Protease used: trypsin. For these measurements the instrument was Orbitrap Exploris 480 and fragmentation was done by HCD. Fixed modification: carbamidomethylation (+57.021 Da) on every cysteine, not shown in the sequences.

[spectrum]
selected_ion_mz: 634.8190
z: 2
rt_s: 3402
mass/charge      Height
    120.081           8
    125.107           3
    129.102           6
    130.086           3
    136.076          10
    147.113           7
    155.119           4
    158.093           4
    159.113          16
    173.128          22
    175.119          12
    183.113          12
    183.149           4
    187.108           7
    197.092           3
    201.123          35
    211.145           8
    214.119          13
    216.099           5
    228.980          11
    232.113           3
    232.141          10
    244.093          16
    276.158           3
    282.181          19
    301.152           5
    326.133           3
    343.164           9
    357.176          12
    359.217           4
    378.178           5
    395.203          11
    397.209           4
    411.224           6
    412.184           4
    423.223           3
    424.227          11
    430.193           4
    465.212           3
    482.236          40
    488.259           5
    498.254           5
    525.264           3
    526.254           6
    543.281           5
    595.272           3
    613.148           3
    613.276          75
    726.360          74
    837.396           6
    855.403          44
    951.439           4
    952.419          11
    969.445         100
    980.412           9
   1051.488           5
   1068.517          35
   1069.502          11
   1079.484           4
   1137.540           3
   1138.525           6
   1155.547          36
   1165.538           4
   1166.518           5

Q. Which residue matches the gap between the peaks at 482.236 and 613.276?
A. The gap equals 131.040 and corresponds to methionine (M), which has a residue mass of 131.040.

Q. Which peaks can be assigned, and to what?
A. {"175.119": "y1", "232.141": "y2", "395.203": "y3", "482.236": "y4", "613.276": "y5", "726.360": "y6", "855.403": "y7", "969.445": "y8", "1068.517": "y9", "1155.547": "y10", "201.123": "b2", "543.281": "b5", "158.093": "y1-NH3", "378.178": "y3-NH3", "465.212": "y4-NH3", "837.396": "y7-H2O", "951.439": "y8-H2O", "952.419": "y8-NH3", "1051.488": "y9-NH3", "1137.540": "y10-H2O", "1138.525": "y10-NH3", "183.113": "b2-H2O", "282.181": "b3-H2O", "397.209": "b4-NH3", "525.264": "b5-H2O", "526.254": "b5-NH3", "173.128": "a2", "159.113": "int(SV-CO)", "187.108": "int(SV)", "214.119": "int(VN)", "216.099": "int(NE-CO)", "244.093": "int(NE)", "301.152": "int(SVN)", "343.164": "int(VNE)", "357.176": "int(NEL)", "430.193": "int(SVNE)", "136.076": "imm(Y)"}

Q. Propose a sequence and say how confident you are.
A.
- LSVNELMSYGR, probability 99%

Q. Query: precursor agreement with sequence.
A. Expected m/z 634.8188; deviation +0.3 ppm.

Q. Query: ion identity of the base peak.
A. m/z 969.445, ion y8, the last 8 residues (NELMSYGR), charge 1+.